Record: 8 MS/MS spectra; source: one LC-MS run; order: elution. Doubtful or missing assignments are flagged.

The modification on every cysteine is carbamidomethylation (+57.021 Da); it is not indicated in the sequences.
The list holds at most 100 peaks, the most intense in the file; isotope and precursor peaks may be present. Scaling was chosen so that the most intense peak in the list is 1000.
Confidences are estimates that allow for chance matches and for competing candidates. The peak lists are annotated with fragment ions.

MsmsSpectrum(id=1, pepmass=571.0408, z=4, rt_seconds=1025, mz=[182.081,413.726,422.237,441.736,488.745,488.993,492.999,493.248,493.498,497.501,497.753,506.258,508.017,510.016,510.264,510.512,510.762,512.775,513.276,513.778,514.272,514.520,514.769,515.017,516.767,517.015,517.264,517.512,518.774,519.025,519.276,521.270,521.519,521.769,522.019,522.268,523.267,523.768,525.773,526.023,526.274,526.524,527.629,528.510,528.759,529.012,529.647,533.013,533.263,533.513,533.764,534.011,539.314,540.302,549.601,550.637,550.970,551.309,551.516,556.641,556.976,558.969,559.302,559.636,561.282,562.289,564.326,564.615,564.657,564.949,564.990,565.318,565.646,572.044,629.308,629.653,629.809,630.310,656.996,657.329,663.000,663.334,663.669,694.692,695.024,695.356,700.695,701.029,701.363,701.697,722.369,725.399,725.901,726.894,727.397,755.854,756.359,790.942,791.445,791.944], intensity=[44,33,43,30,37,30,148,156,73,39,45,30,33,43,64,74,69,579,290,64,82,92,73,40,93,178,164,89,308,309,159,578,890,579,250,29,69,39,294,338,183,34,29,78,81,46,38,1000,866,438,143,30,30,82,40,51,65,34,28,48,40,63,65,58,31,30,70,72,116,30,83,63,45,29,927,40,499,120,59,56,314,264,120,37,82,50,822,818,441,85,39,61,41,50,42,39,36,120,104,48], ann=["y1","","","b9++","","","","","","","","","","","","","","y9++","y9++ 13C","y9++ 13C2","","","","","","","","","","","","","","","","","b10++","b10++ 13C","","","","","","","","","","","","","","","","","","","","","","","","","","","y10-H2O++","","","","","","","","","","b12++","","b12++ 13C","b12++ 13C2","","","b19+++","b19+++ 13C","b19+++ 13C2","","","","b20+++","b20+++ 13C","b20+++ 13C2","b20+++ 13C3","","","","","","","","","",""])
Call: GGNRGRGQVYPDGKKSNNTIY (confidence 90%)

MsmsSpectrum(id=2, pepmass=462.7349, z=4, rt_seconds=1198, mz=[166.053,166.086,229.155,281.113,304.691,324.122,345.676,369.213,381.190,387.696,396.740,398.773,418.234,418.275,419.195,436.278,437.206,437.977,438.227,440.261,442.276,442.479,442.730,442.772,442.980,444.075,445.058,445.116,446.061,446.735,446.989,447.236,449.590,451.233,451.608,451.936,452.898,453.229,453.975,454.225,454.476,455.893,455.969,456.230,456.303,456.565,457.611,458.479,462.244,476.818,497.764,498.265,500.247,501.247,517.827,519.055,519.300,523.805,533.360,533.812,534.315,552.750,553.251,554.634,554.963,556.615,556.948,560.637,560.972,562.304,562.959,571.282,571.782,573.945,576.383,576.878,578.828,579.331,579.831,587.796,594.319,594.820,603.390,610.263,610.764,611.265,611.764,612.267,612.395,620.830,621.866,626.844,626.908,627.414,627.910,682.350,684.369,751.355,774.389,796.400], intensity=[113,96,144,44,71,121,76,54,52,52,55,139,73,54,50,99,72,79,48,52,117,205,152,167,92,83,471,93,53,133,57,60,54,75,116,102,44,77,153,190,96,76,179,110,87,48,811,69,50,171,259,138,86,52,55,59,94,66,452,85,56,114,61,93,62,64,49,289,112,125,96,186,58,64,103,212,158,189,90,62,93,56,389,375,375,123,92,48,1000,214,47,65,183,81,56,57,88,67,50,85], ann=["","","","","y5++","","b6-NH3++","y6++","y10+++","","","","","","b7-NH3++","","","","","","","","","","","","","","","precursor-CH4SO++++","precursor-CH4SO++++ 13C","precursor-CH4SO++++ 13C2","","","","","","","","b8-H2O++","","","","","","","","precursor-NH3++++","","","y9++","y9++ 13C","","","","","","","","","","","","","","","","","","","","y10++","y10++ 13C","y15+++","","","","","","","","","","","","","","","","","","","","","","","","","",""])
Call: KKTYADM[+15.9949]AGEEVAKKY (confidence 90%)

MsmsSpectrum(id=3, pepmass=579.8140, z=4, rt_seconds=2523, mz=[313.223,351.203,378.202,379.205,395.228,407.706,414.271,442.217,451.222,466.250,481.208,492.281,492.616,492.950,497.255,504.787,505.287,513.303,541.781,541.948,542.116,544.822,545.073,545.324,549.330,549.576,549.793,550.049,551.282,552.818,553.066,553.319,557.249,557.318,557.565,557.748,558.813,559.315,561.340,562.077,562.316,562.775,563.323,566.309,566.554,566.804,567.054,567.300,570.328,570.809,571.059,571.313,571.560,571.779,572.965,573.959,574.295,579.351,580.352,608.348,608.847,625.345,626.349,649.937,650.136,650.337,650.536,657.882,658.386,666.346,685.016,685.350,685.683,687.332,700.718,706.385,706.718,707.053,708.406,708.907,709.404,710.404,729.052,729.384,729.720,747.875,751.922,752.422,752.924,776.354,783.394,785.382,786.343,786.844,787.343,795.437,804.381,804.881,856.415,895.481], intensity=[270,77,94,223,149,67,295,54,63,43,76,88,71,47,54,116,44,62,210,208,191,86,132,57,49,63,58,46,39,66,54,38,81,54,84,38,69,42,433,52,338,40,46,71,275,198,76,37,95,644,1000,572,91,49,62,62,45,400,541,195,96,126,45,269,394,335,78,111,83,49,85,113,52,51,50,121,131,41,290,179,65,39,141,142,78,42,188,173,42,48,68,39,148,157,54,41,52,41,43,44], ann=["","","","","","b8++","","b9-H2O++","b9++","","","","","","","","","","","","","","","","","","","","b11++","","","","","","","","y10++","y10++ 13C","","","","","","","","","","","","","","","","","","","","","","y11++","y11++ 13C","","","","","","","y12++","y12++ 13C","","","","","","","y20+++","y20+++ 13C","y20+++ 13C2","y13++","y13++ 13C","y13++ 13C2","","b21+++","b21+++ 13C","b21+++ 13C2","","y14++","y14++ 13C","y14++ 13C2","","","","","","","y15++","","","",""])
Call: AQKAVDNSSTVVGLRCKDGVVL (confidence 90%)

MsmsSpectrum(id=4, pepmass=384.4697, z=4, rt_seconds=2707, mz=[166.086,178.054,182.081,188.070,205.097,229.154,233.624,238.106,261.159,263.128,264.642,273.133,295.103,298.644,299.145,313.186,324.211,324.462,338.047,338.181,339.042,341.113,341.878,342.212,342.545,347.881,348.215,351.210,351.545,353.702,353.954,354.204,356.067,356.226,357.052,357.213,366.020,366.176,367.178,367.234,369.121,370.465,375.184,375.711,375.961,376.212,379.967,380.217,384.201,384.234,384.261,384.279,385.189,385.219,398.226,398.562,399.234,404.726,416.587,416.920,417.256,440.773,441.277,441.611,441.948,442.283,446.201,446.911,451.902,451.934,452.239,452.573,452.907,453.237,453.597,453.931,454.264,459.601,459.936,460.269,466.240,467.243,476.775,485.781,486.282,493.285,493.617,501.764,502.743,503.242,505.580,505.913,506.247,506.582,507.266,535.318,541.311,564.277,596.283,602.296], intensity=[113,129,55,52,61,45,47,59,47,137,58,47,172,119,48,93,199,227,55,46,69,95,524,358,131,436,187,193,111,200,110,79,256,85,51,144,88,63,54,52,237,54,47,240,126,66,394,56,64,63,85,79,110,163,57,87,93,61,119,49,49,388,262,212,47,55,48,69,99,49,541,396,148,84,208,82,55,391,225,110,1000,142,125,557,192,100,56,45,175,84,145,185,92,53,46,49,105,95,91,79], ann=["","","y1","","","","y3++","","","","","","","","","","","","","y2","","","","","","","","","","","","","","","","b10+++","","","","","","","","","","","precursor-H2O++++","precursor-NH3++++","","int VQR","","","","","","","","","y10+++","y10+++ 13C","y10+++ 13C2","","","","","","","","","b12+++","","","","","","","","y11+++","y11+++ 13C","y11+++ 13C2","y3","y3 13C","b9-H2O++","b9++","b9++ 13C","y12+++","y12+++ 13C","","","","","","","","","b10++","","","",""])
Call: GTEAKLKELVQRY (confidence 90%)

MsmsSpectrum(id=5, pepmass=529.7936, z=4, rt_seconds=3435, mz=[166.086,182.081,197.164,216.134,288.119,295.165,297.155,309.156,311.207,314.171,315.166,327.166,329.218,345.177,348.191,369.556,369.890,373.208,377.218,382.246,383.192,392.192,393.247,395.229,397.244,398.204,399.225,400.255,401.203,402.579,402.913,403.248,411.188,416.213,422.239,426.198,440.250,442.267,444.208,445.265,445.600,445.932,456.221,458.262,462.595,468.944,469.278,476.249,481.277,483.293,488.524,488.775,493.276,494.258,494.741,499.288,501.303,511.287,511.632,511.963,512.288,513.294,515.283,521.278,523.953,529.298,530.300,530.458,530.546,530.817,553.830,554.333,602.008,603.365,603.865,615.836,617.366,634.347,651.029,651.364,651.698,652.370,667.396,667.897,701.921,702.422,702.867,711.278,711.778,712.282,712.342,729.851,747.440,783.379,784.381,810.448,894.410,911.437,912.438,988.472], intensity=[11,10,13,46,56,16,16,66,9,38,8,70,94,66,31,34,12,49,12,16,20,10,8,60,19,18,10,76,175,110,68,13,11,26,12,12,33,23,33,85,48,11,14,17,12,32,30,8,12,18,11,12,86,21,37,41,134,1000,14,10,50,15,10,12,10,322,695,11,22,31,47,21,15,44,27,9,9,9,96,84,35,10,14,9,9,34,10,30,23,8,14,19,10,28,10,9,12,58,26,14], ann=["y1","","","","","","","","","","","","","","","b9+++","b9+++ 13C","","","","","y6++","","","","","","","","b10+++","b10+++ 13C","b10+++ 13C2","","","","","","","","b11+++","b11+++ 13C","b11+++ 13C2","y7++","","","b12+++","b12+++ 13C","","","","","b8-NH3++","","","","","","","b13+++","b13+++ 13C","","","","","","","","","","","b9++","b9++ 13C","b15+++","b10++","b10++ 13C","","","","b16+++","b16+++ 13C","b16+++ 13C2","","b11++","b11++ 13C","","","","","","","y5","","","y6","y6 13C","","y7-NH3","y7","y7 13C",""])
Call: RRERLPANLVQAQRDFF (confidence 90%)

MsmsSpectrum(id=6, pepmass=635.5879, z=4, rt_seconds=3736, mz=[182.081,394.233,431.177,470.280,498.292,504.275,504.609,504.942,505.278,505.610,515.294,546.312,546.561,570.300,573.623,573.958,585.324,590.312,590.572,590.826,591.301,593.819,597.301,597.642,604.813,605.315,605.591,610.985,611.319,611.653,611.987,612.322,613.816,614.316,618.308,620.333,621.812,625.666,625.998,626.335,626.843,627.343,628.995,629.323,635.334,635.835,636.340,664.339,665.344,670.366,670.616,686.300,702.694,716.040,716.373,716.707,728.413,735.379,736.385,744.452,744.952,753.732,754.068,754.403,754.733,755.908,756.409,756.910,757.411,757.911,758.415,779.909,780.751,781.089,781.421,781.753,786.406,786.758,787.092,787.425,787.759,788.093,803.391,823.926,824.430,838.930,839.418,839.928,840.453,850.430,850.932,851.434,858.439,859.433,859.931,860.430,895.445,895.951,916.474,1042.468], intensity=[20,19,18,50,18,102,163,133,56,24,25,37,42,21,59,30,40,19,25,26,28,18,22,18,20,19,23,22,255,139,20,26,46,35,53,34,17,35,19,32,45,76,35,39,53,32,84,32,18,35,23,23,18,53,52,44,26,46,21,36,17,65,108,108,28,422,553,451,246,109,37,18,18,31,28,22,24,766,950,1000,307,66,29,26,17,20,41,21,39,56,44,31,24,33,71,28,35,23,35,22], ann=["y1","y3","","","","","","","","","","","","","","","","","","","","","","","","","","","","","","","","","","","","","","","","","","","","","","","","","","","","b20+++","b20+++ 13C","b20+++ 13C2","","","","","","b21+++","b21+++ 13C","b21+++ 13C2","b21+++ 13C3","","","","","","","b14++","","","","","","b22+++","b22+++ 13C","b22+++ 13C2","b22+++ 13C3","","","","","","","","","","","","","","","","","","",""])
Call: TEMKESGVIVEKNLSDSKVALVY (confidence 50%); or none of these (confidence 50%)

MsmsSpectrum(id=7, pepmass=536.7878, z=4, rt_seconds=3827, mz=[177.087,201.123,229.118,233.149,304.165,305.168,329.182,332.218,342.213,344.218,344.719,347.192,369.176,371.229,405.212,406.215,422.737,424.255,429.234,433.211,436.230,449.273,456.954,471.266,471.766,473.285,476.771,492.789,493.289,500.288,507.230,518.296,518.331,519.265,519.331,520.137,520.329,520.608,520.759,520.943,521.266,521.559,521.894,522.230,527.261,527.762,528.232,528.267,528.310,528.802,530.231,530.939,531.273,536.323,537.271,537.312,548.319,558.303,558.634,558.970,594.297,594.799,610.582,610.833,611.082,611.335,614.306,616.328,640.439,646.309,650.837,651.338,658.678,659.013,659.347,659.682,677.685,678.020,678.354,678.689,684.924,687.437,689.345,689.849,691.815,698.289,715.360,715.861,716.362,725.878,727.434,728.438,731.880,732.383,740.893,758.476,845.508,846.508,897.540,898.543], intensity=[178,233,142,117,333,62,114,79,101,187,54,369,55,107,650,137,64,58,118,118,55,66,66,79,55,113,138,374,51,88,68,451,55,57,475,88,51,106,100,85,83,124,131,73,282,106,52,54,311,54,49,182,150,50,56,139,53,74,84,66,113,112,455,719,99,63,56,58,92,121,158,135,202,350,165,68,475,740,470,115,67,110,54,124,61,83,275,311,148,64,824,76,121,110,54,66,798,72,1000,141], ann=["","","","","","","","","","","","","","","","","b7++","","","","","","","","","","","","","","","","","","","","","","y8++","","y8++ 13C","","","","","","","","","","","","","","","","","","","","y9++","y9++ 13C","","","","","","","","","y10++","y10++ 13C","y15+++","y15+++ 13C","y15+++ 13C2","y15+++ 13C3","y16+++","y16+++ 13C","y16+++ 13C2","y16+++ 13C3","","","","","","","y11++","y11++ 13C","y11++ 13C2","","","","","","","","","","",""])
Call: IGQRFIEIFPAQKRDYY (confidence 90%)

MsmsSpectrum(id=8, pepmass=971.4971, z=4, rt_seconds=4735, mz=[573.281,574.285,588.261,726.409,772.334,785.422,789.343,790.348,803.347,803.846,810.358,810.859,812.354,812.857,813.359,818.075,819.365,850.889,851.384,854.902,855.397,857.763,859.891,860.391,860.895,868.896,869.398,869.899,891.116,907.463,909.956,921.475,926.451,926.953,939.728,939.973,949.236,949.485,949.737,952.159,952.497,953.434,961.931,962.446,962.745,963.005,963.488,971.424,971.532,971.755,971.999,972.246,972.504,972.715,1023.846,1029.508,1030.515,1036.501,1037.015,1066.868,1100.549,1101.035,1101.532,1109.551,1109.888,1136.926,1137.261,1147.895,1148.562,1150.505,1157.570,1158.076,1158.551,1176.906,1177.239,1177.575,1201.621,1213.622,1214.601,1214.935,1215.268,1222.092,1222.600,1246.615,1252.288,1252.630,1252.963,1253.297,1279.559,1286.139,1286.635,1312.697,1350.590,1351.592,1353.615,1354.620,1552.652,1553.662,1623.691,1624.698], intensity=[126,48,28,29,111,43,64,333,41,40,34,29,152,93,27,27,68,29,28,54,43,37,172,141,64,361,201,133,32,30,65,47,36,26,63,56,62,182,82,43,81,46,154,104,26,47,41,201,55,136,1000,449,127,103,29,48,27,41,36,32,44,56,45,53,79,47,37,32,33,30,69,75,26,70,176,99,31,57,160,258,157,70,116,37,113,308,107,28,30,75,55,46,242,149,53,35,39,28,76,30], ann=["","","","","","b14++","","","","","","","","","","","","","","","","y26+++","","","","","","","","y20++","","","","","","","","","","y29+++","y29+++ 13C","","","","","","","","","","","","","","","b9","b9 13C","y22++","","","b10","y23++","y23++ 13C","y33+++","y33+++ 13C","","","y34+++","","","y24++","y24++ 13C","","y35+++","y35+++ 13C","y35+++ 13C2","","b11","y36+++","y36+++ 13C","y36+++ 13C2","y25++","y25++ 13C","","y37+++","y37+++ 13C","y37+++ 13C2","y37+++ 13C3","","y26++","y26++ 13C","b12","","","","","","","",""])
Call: KLLSDEEVDALVKEIEEEKAAAEAAKRGGQQAGGSGQA (confidence 90%)

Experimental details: Origin (species): Chlamydomonas reinhardtii. Co-fractionation and crosslinking mass spectrometry to discover conserved protein complexes in Chlamydomonas reinhardtii. A native cell extract was separated by size exclusion chromatography. Each fraction was crosslinked with DSSO and digested with trypsin or chymotrypsin, and each digest was run twice. Native lysate fractionated on BioSep SEC-s-4000; fractions crosslinked with 0.5 mM DSSO for 1 h, ultrafiltered, reduced/alkylated, digested with trypsin or chymotrypsin, C18 desalted; Orbitrap Fusion Lumos, 135 min data-dependent MS2 (CID) and MS3 (HCD) crosslink method. Recorded for this sample: run type: fraction series; strain: UTEX 90; material: whole-cell native extract; treatment: DSSO crosslinking (0.5 mM, 1 hour); extract: size exclusion chromatography fraction of native extract; fraction: SEC fraction 15. Enzymatic digestion was performed using chymotrypsin. Instrument and fragmentation method: Orbitrap Fusion Lumos, CID.